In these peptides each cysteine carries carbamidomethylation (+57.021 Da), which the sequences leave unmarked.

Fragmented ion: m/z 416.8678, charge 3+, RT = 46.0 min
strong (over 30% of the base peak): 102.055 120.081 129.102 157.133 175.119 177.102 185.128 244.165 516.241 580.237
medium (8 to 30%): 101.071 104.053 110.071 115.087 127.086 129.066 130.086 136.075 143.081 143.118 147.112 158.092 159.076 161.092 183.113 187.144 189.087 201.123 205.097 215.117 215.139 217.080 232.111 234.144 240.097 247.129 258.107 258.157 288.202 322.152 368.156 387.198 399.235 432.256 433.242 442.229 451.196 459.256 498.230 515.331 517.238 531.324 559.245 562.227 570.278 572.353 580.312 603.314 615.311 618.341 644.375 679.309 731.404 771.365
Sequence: ALEQQVEEM[Oxidation]R
ID confidence: confident
Mods: oxidation on M9
Mass error: -0.0 ppm
Matched intensity: 38%
Bond coverage: 7 of 9
Order not shown by the fragments: A1-L2, E3-Q4
What each peak is: 175.119 [y1] | 322.152 [y2] | 451.196 [y3] | 580.237 [y4] | 679.309 [y5] | 185.128 [b2] | 442.229 [b4] | 158.092 [y1-17] | 258.157 [y2-64] | 387.198 [y3-64] | 516.241 [y4-64] | 562.227 [y4-18] | 615.311 [y5-64] | 157.133 [a2] | 101.071 [Q immonium] | 102.055 [E immonium] | 104.053 [M immonium]

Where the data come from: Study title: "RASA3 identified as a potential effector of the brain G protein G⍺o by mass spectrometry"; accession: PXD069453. Species: Mus musculus. Recorded for this sample: material: whole brain lysate immunoprecipitate; treatment: anti-Gαo IP, GDP; dose: 100 µM nucleotide; extract: gel plug in-gel tryptic digest. The digesting enzyme was trypsin. Which instrument and fragmentation? Q Exactive Plus and HCD.